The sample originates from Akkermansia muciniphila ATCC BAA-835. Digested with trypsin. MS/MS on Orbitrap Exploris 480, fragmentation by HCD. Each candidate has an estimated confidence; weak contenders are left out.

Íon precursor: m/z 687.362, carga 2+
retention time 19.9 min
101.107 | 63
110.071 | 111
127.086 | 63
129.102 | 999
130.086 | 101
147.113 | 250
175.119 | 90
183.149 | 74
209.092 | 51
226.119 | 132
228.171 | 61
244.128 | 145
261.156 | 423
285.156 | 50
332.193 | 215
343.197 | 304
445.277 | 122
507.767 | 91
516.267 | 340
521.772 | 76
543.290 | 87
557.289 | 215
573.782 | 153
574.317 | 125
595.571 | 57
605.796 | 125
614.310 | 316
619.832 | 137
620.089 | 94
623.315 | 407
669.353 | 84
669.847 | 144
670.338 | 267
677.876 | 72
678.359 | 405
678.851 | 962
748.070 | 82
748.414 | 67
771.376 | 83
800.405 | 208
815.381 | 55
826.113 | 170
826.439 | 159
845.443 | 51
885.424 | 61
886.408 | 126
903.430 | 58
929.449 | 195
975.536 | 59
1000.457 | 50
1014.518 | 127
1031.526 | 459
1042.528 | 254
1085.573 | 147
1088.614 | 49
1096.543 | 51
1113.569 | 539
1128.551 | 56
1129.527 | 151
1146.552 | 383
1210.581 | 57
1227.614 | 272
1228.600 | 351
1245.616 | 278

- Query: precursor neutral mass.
  That works out to 1372.709 Da: (m/z − 1.00728) × 2.

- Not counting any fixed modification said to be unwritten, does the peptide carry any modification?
  No.

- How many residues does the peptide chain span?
  It has 11 residues.

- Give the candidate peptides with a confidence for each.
  KVDWRDELANK
Conf.: near certain

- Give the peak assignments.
  129.10 = y1-H2O | 678.85 = parent-NH3++ | 1113.57 = b9 | 1031.53 = y8 | 261.16 = y2 | 623.32 = y10++ | 678.36 = parent-H2O++ | 1146.55 = y9 | 1228.60 = y10-NH3 | 516.27 = y8++ | 614.31 = b10++ | 343.20 = b3 | 1245.62 = y10 | 1227.61 = b10 | 1042.53 = b8 | 147.11 = y1 | 332.19 = y3 | 557.29 = b9++ | 800.41 = b6 | 929.45 = b7 | 573.78 = y9++ | 1129.53 = y9-NH3 | 1085.57 = a9 | 244.13 = y2-NH3 | 574.32 = y5 | 605.80 = b10-NH3++ | 445.28 = y4 | 130.09 = y1-NH3 | 521.77 = b8++ | 101.11 = a1 | 228.17 = b2 | 1210.58 = b10-NH3 | 1128.55 = y9-H2O | 1096.54 = b9-NH3 | 845.44 = y7

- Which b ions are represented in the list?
  b2, b3, b6, b7, b8, b9 and b10.

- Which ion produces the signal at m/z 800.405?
  m/z: 800.405 | Ion: b6 | Description: the first 6 residues (KVDWRD), charge 1+